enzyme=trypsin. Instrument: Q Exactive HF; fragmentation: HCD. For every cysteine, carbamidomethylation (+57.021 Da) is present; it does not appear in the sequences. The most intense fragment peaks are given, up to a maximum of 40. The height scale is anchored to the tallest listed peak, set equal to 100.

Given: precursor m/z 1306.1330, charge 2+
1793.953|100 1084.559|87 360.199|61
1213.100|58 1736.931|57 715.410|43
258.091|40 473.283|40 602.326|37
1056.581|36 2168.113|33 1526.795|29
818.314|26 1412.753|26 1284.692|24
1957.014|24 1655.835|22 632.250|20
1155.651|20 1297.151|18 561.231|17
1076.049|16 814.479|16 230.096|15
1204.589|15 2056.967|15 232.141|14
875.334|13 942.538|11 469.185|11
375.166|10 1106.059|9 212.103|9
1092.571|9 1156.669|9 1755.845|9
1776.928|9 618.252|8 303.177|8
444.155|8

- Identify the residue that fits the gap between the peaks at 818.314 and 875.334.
  Gap of 57.020 observed, consistent with residue mass 57.021 for glycine (G).

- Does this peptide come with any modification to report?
  None.

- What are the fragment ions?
  int. PN 212.103
int. PC-CO 230.096
y2 232.141
int. PC 258.091
y3 303.177
y4 360.199
int. PNY 375.166
b4 444.155
int. PCPN 469.185
y5 473.283
y6 602.326
int. PCPNY 632.250
y7 715.410
y8 814.479
b7 818.314
b8 875.334
y9 942.538
y10 1056.581
y20-NH3++ 1076.049
y20++ 1084.559
y11 1155.651
y22-NH3++ 1204.589
y22++ 1213.100
y12 1284.692
y13 1412.753
y14 1526.795
y16 1736.931
y17-NH3 1776.928
y17 1793.953
y18 1957.014
y20 2168.113

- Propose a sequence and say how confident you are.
  ADPCPNYGPLNQEVNQVLELGAGR
Reliability: firm

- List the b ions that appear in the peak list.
  b4, b7 and b8.